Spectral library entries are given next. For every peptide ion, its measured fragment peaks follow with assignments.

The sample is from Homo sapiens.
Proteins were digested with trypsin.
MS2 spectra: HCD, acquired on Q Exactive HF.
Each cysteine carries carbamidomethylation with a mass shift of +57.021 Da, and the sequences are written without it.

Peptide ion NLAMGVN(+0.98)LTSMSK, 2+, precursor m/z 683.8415
120.081	25	?
129.102	29	y1-H2O
130.086	8	y1-NH3
136.076	15	?
141.102	9	?
147.113	17	y1
157.134	100	?
169.097	9	?
175.119	13	?
183.113	13	?
185.128	59	?
187.144	15	?
189.088	13	?
199.181	8	?
200.139	54	a2
201.123	20	?
204.134	15	?
212.885	17	?
213.087	8	?
215.139	18	?
217.082	29	?
218.150	9	?
228.134	52	b2
229.117	10	?
244.165	10	?
299.171	42	b3
305.182	22	?
308.171	9	?
341.017	13	?
355.070	19	?
359.028	25	?
364.164	8	?
404.251	15	?
429.089	24	?
447.697	10	?
452.217	8	y4
505.298	25	?
545.256	18	?
553.267	16	y5
598.779	8	?
599.300	7	?
618.389	13	?
658.346	8	?
666.349	22	y6
765.448	9	?
781.374	31	y7
788.378	10	?
880.454	14	?
885.478	7	?
886.491	13	?
893.383	10	?
894.381	13	?
935.460	12	?
937.467	36	y9
938.456	12	?
986.544	8	?
995.507	11	?
1036.503	14	?
1059.483	7	?
1062.476	13	?
1068.502	23	y10
1110.529	18	?
1139.546	24	y11
1181.573	37	?
Chance of being right: 99%